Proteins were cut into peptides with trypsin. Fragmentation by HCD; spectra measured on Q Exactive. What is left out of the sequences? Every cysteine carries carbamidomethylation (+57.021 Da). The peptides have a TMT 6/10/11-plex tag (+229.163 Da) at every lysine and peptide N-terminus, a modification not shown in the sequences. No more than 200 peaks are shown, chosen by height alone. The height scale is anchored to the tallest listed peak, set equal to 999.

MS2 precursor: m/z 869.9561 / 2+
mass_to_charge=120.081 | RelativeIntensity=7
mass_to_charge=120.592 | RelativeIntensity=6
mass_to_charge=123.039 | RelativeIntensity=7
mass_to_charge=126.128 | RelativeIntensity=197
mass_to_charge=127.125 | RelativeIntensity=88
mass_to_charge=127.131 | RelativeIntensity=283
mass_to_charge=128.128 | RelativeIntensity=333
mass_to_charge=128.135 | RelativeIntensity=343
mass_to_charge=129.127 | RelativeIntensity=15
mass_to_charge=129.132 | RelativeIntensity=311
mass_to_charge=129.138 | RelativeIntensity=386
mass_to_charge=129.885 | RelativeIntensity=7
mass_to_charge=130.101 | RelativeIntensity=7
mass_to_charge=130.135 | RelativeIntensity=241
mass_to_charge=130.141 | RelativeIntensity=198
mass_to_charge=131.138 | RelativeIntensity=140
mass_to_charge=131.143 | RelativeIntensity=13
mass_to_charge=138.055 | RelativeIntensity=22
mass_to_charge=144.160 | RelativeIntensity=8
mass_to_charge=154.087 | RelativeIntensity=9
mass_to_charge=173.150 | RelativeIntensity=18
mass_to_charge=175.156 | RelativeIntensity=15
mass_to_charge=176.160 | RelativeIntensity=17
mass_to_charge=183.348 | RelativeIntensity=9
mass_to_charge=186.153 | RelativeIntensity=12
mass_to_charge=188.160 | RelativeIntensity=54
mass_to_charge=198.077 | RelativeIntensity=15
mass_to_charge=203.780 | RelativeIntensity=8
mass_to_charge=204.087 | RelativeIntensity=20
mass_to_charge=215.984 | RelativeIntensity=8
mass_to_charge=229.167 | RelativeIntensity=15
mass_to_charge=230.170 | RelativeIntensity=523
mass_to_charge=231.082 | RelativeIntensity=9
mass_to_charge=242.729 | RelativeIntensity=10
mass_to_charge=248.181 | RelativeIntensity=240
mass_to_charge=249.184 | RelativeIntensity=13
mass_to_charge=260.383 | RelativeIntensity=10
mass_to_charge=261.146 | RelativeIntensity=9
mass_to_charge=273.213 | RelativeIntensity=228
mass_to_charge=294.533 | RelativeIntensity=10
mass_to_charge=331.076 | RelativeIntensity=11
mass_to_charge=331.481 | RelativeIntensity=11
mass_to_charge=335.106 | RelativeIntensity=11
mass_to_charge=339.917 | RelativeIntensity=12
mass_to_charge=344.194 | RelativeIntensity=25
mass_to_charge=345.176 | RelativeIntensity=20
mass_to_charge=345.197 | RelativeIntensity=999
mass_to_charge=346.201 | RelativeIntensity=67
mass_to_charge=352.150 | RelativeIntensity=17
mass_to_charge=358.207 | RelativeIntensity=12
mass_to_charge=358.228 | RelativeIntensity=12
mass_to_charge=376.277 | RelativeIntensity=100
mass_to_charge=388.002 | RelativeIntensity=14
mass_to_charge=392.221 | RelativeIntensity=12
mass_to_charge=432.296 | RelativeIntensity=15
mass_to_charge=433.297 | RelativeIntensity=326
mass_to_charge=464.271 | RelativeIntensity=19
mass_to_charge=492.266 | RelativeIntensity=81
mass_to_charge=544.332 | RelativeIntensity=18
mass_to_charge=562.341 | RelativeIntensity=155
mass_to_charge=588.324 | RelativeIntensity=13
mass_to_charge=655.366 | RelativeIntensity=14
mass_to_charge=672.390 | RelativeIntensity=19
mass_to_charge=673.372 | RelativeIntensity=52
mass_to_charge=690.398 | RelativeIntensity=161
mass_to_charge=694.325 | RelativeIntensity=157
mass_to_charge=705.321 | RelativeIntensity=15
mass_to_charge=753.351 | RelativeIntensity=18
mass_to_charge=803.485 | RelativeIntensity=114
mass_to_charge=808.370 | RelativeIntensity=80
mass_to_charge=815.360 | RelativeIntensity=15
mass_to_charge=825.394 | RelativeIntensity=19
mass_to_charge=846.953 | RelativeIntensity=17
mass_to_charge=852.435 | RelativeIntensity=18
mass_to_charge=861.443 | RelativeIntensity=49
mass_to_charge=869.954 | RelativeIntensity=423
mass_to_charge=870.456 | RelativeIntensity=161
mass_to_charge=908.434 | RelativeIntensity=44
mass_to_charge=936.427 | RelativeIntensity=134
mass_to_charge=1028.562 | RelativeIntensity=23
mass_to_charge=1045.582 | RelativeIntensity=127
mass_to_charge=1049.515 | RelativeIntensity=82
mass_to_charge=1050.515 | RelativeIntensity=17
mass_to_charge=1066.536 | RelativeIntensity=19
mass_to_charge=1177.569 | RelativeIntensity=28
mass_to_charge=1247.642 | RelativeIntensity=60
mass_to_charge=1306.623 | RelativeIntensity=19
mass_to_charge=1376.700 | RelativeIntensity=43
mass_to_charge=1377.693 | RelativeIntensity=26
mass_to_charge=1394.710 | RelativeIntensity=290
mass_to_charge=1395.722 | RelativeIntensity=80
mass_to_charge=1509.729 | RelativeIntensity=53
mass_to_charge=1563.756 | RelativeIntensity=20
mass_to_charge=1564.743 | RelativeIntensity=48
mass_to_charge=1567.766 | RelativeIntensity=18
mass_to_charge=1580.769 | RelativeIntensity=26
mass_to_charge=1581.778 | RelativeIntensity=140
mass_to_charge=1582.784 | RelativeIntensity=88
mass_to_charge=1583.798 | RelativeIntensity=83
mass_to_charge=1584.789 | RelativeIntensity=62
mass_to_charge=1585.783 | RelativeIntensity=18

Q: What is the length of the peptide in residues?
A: Length: 11 residues.

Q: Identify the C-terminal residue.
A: Lysine, K.

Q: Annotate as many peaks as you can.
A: y1 +K = 376.277 | y2 +G = 433.297 | y3 +E = 562.341 | y4 +Q = 690.398 | y5 +L = 803.485 | y7 +NQ = 1045.582 | y9 +SD = 1247.642 | y10 +F = 1394.710 | b1 +N[Deamidated] = 345.197 | b2 +F = 492.266 | b4 +SD = 694.325 | b5 +N = 808.370 | b6 +Q = 936.427 | b7 +L = 1049.515 | b8 +Q = 1177.569 | b9 +E = 1306.623 | y3-H2O = 544.332 | y4-H2O = 672.390 | y4-NH3 = 673.372 | y7-NH3 = 1028.562 | y10-H2O = 1376.700 | a2 = 464.271 | a6 = 908.434 | precursor-NH3(2+) = 861.443 | precursor(2+) = 869.954 | immonium F = 120.081 | whole tag = 230.170 | tag reporter = 126.128 | tag reporter = 127.125 | tag reporter = 127.131 | tag reporter = 128.128 | tag reporter = 128.135 | tag reporter = 129.127 | tag reporter = 129.132 | tag reporter = 129.138 | tag reporter = 130.135 | tag reporter = 130.141 | tag reporter = 131.138 | tag reporter = 131.143 | b1+i = 346.201 | precursor(2+)+i = 870.456 | b7+i = 1050.515 | y10-H2O+i = 1377.693 | y10+i = 1395.722

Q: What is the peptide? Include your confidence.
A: N[Deamidated]FSDNQLQEGK (very high, 99%)

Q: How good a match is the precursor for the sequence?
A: The error is +2.1 ppm, given a calculated m/z of 869.9542.

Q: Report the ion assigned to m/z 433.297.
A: The ion y2 accounts for m/z 433.297: the last 2 residues (GK), charge 1+.